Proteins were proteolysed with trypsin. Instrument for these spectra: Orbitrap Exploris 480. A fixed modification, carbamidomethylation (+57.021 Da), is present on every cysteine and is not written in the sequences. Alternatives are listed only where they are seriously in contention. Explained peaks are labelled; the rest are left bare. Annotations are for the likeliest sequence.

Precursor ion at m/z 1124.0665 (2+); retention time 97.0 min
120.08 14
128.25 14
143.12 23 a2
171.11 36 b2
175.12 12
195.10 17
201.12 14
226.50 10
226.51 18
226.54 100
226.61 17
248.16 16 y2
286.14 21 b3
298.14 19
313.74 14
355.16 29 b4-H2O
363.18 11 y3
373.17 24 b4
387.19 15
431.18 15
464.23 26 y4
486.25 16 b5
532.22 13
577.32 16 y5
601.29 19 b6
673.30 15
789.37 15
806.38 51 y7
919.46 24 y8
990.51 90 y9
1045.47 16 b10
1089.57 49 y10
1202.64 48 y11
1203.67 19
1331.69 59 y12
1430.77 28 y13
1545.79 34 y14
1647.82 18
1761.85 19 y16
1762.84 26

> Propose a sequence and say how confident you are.
AVDSLDTDVEIVAINDLTDTK (confident)

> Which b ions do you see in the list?
b2, b3, b4, b5, b6 and b10.

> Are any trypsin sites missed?
No.